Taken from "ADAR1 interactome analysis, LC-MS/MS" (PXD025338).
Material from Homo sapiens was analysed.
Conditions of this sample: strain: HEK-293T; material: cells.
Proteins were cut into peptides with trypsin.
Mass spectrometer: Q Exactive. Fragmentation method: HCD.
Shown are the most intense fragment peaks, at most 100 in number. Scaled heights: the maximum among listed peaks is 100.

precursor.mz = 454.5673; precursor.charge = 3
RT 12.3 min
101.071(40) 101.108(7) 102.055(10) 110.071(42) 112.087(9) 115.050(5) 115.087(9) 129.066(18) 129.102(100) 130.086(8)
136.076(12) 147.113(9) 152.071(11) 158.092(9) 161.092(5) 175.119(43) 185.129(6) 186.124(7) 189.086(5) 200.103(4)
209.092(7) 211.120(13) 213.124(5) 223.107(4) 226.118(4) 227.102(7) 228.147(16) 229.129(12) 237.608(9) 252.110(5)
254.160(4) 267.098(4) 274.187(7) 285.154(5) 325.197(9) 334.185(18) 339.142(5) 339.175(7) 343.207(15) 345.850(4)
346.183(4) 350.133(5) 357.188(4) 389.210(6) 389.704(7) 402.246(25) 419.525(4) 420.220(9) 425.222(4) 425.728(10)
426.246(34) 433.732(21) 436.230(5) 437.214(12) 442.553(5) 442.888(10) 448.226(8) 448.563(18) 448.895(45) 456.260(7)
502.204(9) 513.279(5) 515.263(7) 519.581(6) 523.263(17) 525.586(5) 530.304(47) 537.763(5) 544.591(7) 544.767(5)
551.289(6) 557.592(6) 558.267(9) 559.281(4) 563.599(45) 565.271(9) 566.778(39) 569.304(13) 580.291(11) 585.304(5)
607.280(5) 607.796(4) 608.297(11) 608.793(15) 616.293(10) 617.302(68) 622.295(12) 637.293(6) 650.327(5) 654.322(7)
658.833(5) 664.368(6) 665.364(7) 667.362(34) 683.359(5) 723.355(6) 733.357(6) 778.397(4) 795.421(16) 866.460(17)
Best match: no reliable match